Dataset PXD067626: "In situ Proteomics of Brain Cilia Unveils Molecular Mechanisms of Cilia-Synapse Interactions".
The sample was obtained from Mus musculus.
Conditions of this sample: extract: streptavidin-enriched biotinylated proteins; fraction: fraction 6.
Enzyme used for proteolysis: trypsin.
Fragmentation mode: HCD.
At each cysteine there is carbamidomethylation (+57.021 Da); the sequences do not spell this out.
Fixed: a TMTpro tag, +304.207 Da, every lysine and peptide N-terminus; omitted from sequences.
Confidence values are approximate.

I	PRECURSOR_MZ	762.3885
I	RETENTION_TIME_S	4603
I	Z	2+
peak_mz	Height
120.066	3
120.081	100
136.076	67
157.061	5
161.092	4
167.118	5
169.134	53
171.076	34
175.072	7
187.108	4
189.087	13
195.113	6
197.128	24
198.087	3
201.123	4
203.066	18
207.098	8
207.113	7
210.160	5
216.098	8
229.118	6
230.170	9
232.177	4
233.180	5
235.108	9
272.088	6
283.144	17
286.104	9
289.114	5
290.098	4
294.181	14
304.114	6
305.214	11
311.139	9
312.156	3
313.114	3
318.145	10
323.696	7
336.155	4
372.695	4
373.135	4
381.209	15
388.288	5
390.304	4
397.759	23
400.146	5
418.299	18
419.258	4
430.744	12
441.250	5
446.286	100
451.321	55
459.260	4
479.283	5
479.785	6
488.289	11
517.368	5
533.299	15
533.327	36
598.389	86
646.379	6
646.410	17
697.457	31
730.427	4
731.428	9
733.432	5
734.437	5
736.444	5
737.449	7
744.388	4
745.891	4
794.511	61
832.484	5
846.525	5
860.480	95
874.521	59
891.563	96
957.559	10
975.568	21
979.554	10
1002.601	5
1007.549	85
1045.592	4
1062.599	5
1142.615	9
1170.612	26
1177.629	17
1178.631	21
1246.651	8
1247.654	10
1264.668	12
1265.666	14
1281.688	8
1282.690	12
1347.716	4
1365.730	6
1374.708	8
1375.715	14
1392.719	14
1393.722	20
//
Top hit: NNIDVFYFST
Probability correct: 99%
PTMs: only the fixed ones
Formula: C65[13C]7H103N13[15N]2O21
Error: -0.3 ppm
Cleavages seen: 8 of 9
Observed mass: 1522.762 Da
Stretches of unproven order: D4-V5
Peak annotations: 120.066 y(1), 120.081 Imm-F, 136.076 Imm-Y, 189.087 y(2)-H2O, 207.098 y(2), 305.214 tag ion, 336.155 y(3)-H2O, 419.258 b(1), 533.299 b(2), 646.379 b(3), 744.388 b(4)-NH3, 832.484 a(5), 860.480 b(5), 979.554 a(6), 1007.549 b(6), 1142.615 a(7), 1170.612 b(7)